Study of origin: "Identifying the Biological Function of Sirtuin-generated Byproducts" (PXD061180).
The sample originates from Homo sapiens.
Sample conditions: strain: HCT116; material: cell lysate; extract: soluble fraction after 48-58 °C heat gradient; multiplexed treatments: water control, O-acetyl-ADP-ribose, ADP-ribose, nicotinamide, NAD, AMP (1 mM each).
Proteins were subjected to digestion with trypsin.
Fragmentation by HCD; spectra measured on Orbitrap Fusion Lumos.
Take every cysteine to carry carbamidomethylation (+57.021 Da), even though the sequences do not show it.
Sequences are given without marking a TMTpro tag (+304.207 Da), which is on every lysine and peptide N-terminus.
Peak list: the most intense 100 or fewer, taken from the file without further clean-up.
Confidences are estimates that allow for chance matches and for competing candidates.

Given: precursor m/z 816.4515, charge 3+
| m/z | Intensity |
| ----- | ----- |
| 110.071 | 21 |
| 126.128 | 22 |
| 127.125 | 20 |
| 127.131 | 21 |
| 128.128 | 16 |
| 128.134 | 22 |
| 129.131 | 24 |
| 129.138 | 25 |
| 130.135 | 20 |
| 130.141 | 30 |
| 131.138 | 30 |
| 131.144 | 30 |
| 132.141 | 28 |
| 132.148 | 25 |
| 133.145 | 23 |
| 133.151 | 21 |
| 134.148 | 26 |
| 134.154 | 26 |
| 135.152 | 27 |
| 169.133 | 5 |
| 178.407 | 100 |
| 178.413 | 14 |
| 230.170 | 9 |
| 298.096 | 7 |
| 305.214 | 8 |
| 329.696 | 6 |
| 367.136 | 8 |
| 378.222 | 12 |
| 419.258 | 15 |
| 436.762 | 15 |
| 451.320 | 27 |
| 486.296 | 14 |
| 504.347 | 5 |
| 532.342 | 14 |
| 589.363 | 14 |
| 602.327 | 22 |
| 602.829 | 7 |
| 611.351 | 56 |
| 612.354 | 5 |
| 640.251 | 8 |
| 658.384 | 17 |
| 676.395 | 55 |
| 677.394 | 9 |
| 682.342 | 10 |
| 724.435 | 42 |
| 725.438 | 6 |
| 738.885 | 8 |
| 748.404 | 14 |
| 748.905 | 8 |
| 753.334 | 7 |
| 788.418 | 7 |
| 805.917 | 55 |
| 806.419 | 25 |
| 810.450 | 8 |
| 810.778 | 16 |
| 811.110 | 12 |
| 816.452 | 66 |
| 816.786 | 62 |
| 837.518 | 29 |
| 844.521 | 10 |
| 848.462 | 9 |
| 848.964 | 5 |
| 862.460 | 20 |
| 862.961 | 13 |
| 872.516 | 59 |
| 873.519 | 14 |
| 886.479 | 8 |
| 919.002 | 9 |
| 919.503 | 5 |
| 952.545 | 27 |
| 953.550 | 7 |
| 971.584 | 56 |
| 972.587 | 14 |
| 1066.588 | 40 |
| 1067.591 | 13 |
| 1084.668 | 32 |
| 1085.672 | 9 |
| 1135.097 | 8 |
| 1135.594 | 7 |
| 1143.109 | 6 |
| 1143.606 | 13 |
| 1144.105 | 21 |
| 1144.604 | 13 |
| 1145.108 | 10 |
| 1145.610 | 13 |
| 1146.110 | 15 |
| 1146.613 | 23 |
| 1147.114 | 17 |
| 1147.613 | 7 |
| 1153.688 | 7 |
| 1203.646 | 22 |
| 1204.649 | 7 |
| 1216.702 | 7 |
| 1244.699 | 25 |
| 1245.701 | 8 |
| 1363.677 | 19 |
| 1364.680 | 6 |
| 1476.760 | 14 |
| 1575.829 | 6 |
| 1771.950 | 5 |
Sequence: NLGSPVVLCHNDLLCK, confident
Mods: only the fixed ones
Elemental formula: C94[13C]14H181N25[15N]4O30S2
Calculated monoisotopic mass: 2446.3322 Da
Mass error: +0.2 ppm
Bonds covered: 14 of 15
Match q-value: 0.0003
Species: Homo sapiens
Order not shown by the fragments: P5-V6
What each peak is: 110.071 Imm-H, 126.128 reporter, 127.125 reporter, 127.131 reporter, 128.128 reporter, 128.134 reporter, 129.131 reporter, 129.138 reporter, 130.135 reporter, 130.141 reporter, 131.138 reporter, 131.144 reporter, 132.141 reporter, 132.148 reporter, 133.145 reporter, 133.151 reporter, 134.148 reporter, 134.154 reporter, 135.152 reporter, 298.096 int. CH, 305.214 cleaved tag, 367.136 int. HND, 419.258 b1+, 451.320 y1+, 504.347 a2+, 532.342 b2+, 589.363 b3+, 602.327 y7++, 602.829 y7++ isotope, 611.351 y2+, 612.354 y2+ isotope, 658.384 b4-H2O+, 676.395 b4+, 677.394 b4+ isotope, 682.342 y8++, 724.435 y3+, 725.438 y3+ isotope, 738.885 y9++, 748.404 b11++, 748.905 b11++ isotope, 788.418 y10++, 805.917 b12++, 806.419 b12++ isotope, 810.450 precursor-H2O+++, 810.778 precursor-NH3+++, 811.110 precursor-NH3+++ isotope, 816.452 precursor+++, 816.786 precursor+++ isotope, 837.518 y4+, 844.521 a6+, 862.460 b13++, 862.961 b13++ isotope, 872.516 b6+, 873.519 b6+ isotope, 886.479 y12++, 919.002 b14++, 919.503 b14++ isotope, 952.545 y5+, 953.550 y5+ isotope, 971.584 b7+, 972.587 b7+ isotope, 1066.588 y6+, 1067.591 y6+ isotope, 1084.668 b8+, 1085.672 b8+ isotope, 1203.646 y7+, 1204.649 y7+ isotope, 1216.702 a9+, 1244.699 b9+, 1245.701 b9+ isotope, 1363.677 y8+, 1364.680 y8+ isotope, 1476.760 y9+, 1575.829 y10+, 1771.950 y12+